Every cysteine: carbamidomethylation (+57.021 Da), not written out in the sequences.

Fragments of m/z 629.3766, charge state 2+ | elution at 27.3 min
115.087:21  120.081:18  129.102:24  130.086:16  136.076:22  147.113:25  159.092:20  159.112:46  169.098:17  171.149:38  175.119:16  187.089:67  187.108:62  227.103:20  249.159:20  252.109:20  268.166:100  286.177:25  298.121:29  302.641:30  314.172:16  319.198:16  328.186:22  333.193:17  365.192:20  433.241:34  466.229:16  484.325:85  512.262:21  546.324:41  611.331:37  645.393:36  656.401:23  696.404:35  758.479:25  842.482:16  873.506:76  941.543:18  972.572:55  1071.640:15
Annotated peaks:
mz,ion
147.113,y1 +K
319.198,y3 +TA
433.241,y4 +N
546.324,y5 +I
645.393,y6 +V
758.479,y7 +L
873.506,y8 +D
972.572,y9 +V
1071.640,y10 +V
187.108,b2 +VS
286.177,b3 +V
129.102,y1-H2O
130.086,y1-NH3
169.098,b2-H2O
268.166,b3-H2O
159.112,a2
314.172,VVD internal
328.186,VDL internal
Call: VSVVDLVINTAK - 99%
From protein: Glyceraldehyde-3-phosphate dehydrogenase (LOC100829538, A0A0Q3LKL4) | Protein's organism: Brachypodium distachyon | Specificity: one end was not made by the enzyme | Order taken from the database: V1-S2, T10-A11

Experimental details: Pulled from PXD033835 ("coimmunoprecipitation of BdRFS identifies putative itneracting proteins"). The sample originates from Brachypodium distachyon. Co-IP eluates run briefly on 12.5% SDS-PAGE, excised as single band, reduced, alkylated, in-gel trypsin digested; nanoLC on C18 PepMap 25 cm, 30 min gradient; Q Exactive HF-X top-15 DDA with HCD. Experimental condition: material: leaf; health: healthy; extract: co-immunoprecipitation eluate, in-gel trypsin digest. Digestion was done with trypsin. Fragmented using HCD.